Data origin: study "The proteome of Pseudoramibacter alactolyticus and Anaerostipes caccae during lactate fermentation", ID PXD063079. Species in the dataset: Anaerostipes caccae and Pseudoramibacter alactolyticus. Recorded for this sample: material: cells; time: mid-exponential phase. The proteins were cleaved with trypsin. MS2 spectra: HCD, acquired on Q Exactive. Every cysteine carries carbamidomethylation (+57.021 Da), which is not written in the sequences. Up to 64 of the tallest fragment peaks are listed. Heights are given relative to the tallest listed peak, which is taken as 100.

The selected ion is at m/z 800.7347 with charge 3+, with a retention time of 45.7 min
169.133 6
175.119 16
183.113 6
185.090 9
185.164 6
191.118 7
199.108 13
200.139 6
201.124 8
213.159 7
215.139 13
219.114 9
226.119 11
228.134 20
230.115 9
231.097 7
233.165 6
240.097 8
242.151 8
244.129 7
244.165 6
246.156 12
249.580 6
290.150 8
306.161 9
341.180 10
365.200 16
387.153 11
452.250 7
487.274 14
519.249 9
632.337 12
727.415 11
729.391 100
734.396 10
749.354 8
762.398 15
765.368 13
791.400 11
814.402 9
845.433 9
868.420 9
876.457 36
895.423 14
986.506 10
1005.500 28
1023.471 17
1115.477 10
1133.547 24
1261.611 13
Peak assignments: 175.119 = y1 | 183.113 = internal LS-H2O | 185.090 = internal PS | 200.139 = a2 | 201.124 = internal LS | 228.134 = b2 | 242.151 = internal LQ | 246.156 = y2 | 365.200 = y7²⁺ | 487.274 = b4 | 519.249 = y5 | 632.337 = y6 | 729.391 = y7 | 876.457 = y8 | 1005.500 = y9 | 1133.547 = y10 | 1261.611 = y11
ID: INKMPSPEELQQEFPLSGEAR (confidence 99%)
Modified residues: none
Backbone bonds with an ion: 11 of 20
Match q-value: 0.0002
Order taken from the database: I1-N2, K3-M4, P5-L10, S17-E19